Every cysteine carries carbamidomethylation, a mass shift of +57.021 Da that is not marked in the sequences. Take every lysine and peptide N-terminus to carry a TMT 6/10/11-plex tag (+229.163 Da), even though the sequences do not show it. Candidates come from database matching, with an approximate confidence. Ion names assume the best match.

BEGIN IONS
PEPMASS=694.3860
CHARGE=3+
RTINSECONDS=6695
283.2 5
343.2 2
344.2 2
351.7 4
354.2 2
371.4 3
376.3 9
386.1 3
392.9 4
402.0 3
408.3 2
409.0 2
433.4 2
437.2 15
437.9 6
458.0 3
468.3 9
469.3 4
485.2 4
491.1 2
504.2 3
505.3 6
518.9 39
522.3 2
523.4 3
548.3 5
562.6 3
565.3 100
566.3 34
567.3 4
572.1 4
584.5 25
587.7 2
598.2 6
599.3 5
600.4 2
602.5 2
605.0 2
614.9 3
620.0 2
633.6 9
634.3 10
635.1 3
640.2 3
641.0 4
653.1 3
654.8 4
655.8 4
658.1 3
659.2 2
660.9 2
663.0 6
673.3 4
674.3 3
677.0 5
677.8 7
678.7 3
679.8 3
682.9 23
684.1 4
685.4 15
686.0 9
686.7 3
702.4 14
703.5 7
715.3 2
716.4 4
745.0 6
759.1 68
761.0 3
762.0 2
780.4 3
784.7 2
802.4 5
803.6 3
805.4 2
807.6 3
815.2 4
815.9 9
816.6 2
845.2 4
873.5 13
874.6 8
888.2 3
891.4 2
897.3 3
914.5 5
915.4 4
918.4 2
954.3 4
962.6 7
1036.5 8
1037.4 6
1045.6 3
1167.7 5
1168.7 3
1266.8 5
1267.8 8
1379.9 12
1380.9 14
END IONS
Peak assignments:
437.2 → b7++
468.3 → y4
469.3 → y4 M+1
518.9 → b8++
523.4 → y9++
565.3 → y5
566.3 → y5 M+1
584.5 → b9++
605.0 → y10++
634.3 → b10++
673.3 → b5
685.4 → y6-NH3
702.4 → y6
703.5 → y6 M+1
759.1 → b12++
873.5 → b7
874.6 → b7 M+1
914.5 → y8
915.4 → y8 M+1
1036.5 → b8
1037.4 → b8 M+1
1045.6 → y9
1379.9 → b11
Call: AASLTEAYMVIHPPPVR [confident, 99%]
Mods: only the fixed ones
Calculated monoisotopic mass: 2080.1342 Da
Intensity explained: 56%
Bond coverage: 8 of 16
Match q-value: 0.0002
Protein's organism: Paratrimastix pyriformis
Neutral mass: 2080.136 Da
Order not fixed by the main ion series: A1-T5, E6-A7, P14-R17

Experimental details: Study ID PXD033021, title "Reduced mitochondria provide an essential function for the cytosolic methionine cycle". The sample under study is from Paratrimastix pyriformis. Sample details: material: cells; tmt channels: differential centrifugation subcellular fractions (LOPIT). Digestion of the proteins employed trypsin. Fragment spectra were generated by CID and measured on Orbitrap Fusion. Expect fragment mass errors of up to 0.5 m/z.